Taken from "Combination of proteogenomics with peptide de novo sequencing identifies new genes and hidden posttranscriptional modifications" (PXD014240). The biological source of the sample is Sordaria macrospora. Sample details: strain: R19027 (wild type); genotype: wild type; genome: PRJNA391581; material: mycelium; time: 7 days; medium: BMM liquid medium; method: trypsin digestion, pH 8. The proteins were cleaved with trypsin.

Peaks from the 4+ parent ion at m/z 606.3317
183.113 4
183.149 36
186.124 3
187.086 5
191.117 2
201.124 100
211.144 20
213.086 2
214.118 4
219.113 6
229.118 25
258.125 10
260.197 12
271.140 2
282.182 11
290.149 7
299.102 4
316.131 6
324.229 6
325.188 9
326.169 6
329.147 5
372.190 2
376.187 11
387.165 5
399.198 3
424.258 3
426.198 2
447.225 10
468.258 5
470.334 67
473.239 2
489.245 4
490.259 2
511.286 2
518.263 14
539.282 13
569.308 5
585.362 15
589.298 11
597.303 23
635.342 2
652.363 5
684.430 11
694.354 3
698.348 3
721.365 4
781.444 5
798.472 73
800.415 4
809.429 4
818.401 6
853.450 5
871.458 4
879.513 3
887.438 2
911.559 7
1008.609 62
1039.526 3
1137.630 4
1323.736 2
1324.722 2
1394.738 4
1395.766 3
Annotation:
internal-PI-CO: 183.149
internal-NV-CO: 186.124
internal-FA-CO: 191.117
a2+: 201.124
internal-PI: 211.144
internal-DP: 213.086
internal-NV: 214.118
internal-FA: 219.113
b2+: 229.118
internal-AW: 258.125
y2+: 260.197
internal-AAQ: 271.140
internal-PIA: 282.182
internal-FAA: 290.149
internal-WE: 316.131
internal-PIL: 324.229
internal-PIN: 325.188
internal-DPI: 326.169
internal-NVD: 329.147
internal-AAQT: 372.190
b3+: 376.187
internal-AWE: 387.165
internal-PINV: 424.258
internal-NVDP: 426.198
b4+: 447.225
internal-PIAW: 468.258
y4+: 470.334
b5+: 518.263
internal-PINVD: 539.282
y5+: 585.362
b6+: 589.298
internal-PIAWE: 597.303
y6+: 684.430
internal-PIAWEP: 694.354
y7-NH3+: 781.444
y7+: 798.472
b8+: 818.401
y8+: 911.559
y9+: 1008.609
y11+: 1323.736
Best candidate: DIFAAAQTPIAWEPINVDPILK
Assignment confidence: 99%
Mods: none
Chemical formula: C114H176N26O32
Calculated mass: 2421.2944 Da
Intensity explained: 88%
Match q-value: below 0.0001
Organism: Sordaria macrospora
Precursor neutral mass: 2421.298 Da